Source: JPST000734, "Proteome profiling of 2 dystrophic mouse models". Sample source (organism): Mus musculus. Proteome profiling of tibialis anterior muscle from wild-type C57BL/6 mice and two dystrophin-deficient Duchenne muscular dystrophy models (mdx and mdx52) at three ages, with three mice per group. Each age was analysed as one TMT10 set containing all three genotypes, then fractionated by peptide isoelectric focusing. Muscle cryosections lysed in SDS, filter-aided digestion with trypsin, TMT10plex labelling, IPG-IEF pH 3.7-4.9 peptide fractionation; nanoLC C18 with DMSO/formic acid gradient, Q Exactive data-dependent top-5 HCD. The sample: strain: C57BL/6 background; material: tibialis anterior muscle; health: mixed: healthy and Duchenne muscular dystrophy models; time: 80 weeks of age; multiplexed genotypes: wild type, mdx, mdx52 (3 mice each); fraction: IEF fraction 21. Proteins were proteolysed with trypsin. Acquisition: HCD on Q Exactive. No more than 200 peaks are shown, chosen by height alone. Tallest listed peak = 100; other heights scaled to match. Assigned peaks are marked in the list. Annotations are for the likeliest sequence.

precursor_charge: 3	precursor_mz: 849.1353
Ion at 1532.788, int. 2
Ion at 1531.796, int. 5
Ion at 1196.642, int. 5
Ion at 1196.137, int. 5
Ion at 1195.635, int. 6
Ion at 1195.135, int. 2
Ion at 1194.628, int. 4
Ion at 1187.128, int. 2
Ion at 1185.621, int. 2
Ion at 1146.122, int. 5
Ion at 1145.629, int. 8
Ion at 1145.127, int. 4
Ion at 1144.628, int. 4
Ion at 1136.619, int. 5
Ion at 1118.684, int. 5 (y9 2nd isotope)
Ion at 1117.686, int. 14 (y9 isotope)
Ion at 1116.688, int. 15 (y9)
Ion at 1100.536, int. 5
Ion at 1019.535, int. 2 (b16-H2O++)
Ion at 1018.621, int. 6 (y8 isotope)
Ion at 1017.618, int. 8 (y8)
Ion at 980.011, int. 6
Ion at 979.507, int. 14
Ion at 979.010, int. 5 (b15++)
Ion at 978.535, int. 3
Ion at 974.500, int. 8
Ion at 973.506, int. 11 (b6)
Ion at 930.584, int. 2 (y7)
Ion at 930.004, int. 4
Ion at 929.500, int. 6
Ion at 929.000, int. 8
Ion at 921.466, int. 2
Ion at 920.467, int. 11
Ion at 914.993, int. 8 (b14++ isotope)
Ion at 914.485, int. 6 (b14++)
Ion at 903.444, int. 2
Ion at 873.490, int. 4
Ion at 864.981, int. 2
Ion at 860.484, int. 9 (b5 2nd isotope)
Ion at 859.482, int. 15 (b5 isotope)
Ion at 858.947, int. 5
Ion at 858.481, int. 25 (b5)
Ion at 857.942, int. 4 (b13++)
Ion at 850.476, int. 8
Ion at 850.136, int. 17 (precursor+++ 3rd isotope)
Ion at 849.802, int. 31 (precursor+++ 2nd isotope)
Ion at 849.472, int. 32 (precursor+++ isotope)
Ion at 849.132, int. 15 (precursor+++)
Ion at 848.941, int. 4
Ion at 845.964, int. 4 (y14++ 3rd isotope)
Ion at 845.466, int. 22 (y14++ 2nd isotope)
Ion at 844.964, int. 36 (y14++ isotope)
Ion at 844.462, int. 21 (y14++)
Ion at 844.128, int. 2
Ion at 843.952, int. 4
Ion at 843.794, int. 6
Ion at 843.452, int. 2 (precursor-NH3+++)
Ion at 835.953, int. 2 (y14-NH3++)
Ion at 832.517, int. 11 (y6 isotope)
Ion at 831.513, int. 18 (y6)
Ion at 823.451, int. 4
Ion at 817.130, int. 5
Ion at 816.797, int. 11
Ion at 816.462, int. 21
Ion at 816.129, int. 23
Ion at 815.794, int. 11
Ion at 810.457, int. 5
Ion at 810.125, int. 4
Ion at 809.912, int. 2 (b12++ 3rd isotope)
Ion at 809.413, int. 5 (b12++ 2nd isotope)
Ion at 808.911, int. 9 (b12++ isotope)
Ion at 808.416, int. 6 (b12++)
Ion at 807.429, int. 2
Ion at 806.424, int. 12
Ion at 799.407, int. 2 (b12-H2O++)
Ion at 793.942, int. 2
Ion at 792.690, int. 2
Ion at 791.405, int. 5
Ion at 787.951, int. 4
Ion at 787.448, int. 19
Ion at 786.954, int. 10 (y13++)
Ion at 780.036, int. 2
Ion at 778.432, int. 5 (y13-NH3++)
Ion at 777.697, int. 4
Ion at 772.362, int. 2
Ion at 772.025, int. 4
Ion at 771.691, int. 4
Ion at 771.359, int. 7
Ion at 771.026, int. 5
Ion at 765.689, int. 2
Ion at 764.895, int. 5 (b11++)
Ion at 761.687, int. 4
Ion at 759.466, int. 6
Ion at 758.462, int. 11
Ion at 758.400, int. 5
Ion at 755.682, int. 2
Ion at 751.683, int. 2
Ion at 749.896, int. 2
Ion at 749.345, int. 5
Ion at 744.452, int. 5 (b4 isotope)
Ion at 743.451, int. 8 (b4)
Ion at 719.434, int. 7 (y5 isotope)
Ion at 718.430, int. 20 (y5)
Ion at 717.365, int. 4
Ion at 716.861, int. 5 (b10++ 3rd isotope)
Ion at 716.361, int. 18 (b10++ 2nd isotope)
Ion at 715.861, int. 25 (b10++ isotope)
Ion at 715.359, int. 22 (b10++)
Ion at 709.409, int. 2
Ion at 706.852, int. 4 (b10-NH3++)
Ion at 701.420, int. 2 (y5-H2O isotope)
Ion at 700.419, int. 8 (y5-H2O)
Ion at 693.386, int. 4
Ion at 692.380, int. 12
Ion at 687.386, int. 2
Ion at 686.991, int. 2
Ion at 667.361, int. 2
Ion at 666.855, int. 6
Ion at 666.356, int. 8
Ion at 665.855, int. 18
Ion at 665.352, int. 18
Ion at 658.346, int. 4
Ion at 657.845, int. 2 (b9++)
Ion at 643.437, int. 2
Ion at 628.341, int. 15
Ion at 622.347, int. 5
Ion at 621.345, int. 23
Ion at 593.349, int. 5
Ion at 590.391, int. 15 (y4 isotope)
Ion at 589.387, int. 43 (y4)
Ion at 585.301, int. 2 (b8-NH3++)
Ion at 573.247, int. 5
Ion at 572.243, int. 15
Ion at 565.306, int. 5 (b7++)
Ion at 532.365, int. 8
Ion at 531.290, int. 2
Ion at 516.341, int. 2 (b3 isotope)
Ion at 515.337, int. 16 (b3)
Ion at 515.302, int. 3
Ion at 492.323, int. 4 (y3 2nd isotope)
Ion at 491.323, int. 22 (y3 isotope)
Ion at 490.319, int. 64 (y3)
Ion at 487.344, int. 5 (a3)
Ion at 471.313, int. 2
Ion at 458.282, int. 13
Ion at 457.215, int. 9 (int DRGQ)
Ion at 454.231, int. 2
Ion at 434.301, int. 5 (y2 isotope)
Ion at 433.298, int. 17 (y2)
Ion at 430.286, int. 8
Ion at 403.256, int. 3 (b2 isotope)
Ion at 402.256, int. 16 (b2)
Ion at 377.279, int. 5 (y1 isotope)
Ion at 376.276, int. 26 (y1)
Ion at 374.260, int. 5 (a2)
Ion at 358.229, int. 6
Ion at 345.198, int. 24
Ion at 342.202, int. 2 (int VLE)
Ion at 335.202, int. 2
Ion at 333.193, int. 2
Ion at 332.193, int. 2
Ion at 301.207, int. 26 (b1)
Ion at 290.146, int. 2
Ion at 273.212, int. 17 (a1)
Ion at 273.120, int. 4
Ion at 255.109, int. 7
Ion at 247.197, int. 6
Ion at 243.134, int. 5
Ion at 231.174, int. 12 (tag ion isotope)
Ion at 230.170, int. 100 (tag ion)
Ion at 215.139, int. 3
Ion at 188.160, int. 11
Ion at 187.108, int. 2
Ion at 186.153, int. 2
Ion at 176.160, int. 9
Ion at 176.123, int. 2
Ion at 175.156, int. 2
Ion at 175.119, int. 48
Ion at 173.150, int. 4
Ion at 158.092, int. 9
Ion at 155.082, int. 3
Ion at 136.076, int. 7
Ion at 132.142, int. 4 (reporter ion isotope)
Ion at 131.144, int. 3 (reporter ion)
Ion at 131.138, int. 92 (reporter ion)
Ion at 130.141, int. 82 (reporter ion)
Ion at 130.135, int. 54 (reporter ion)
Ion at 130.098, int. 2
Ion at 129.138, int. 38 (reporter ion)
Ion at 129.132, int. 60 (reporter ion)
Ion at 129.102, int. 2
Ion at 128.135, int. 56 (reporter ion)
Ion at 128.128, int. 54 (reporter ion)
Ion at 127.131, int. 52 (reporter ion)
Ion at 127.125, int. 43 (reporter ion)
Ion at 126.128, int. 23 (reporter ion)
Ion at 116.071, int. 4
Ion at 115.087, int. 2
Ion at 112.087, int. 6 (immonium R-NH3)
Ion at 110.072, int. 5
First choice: (tmt)-ATLK(succ)DDRGQDVSVLEVGGK(tmt)
Confidence: 90%
Next best: none
Molecular formula: C103[13C]8H187N27[15N]2O38; Protein match: Myomesin 2 (Myom2, Q14BI5); Protein positions: 1200-1218; Organism: Mus musculus; Measured neutral mass: 2544.384 Da